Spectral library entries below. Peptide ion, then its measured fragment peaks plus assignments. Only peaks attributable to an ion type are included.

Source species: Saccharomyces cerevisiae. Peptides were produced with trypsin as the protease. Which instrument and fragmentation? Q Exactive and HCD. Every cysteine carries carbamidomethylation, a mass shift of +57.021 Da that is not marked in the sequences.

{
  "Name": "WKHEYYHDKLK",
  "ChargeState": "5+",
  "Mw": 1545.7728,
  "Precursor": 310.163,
  "msms": {"136.076": [100, "Y immonium"],"129.103": [97, "y1-H2O"],"147.113": [55, "y1"],"110.072": [44, "H immonium"],"130.087": [41, "y1-NH3"],"159.092": [27, "W immonium"],"306.757": [20, "precursor-NH3^5"],"306.958": [19, "precursor-NH3^5 M+1"],"260.197": [19, "y2"],"320.692": [14, "y5^2"],"307.158": [11, "precursor-NH3^5 M+2"],"411.541": [8, "y9^3"],"242.187": [8, "y2-H2O"],"402.225": [7, "y6^2"],"503.318": [7, "y4"]}
}
Confidence: 0.99

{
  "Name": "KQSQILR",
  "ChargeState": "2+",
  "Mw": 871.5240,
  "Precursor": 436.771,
  "msms": {"84.082": [100, "K-NH3 immonium"],"616.379": [64, "y5"],"428.258": [46, "precursor-NH3^2"],"744.435": [39, "y6"],"86.097": [32, "L/I immonium"],"175.120": [21, "y1"],"240.134": [11, "b2-NH3"],"101.108": [9, "a1"],"239.150": [9, "b2-H2O"],"158.092": [7, "y1-NH3"],"257.162": [7, "b2"],"101.072": [7, "Q immonium"],"427.766": [6, "precursor-H2O^2"],"84.045": [6, "Q-NH3 immonium"],"363.717": [6, "y6-H2O^2"],"288.202": [5, "y2"],"529.349": [4, "y4"],"726.426": [4, "y6-H2O"],"727.407": [4, "y6-NH3"],"599.350": [3, "y5-NH3"],"401.291": [3, "y3"],"271.178": [3, "y2-NH3"]}
}
Confidence: 0.99

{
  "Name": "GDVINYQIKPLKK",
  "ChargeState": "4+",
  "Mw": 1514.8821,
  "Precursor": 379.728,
  "msms": {"129.103": [100, "y1-H2O"],"136.076": [62, "Y immonium"],"566.353": [40, "y9^2"],"147.113": [40, "y1"],"130.087": [30, "y1-NH3"],"485.348": [30, "y4"],"173.056": [21, "b2"],"509.324": [18, "y8^2"],"557.833": [18, "y9-NH3^2"],"419.285": [16, "y7-NH3^2"],"145.061": [15, "a2"],"726.521": [14, "y6"],"622.894": [11, "y10^2"],"406.173": [10, "internal NYQ"],"272.124": [9, "b3"],"837.555": [8, "y7-NH3"]}
}
Confidence: 0.98

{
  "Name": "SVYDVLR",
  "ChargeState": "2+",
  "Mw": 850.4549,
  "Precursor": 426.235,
  "msms": {"159.113": [100, "a2"],"665.362": [52, "y5"],"86.097": [27, "L/I immonium"],"136.076": [25, "Y immonium"],"187.108": [20, "b2"],"72.082": [19, "V immonium"],"387.272": [18, "y3"],"502.299": [17, "y4"],"175.119": [10, "y1"],"60.045": [5, "a1"],"288.203": [3, "y2"],"279.099": [3, "internal YD"],"271.177": [3, "y2-NH3"],"333.184": [2, "y5^2"],"251.104": [2, "internal YD-CO"],"378.166": [2, "internal VYD"],"648.341": [1, "y5-NH3"]}
}
Confidence: 0.99

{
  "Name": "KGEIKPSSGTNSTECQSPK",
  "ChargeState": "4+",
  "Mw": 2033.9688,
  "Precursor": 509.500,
  "msms": {"748.330": [100, "y6"],"619.287": [95, "y5"],"244.166": [39, "y2"],"550.291": [33, "b11^2"],"584.801": [32, "b12-H2O^2"],"331.197": [31, "y3"],"428.251": [25, "b4"],"730.318": [21, "y6-H2O"],"849.377": [20, "y7"],"541.781": [16, "b11-NH3^2"],"593.806": [15, "b12^2"],"459.258": [15, "y4"],"484.266": [14, "b10-H2O^2"],"556.343": [14, "b5"],"442.231": [12, "y4-NH3"],"635.325": [10, "b13-H2O^2"],"147.113": [10, "y1"],"226.155": [9, "y2-H2O"],"400.254": [9, "a4"],"541.285": [8, "b11-H2O^2"],"310.148": [8, "y5^2"],"441.247": [7, "y4-H2O"],"602.263": [7, "y5-NH3"],"216.098": [7, "internal TN"]}
}
Confidence: 0.99

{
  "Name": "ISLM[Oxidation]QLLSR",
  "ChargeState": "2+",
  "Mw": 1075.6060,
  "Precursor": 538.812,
  "msms": {"86.097": [100, "L/I immonium"],"616.378": [32, "y5"],"763.414": [28, "y6"],"963.531": [24, "y8"],"201.124": [21, "b2"],"173.129": [20, "a2"],"438.753": [18, "y7^2"],"375.236": [16, "y3"],"262.151": [15, "y2"],"876.497": [13, "y7"],"382.211": [12, "y6^2"],"488.319": [11, "y4"],"899.537": [11, "y8-CH4SO"],"699.417": [10, "y6-CH4SO"],"482.270": [9, "y8^2"],"812.497": [8, "y7-CH4SO"],"175.119": [8, "y1"],"296.197": [8, "b3-H2O"],"261.127": [6, "internal LM[Oxidation]"],"406.754": [5, "y7-CH4SO^2"],"506.811": [5, "precursor-CH4SO^2"],"450.271": [4, "y8-CH4SO^2"],"945.512": [3, "y8-H2O"],"389.187": [3, "internal LM[Oxidation]Q"],"276.102": [3, "internal M[Oxidation]Q"],"183.113": [3, "b2-H2O"],"348.159": [3, "internal SLM[Oxidation]"],"599.353": [3, "y5-NH3"],"84.045": [2, "Q-NH3 immonium"],"350.212": [2, "y6-CH4SO^2"],"589.304": [2, "b5"],"373.697": [2, "y6-NH3^2"],"461.243": [2, "b4"],"746.387": [2, "y6-NH3"],"529.802": [2, "precursor-H2O^2"],"430.240": [2, "y7-NH3^2"],"502.270": [2, "internal LM[Oxidation]QL"],"572.276": [1, "b5-NH3"]}
}
Confidence: 0.99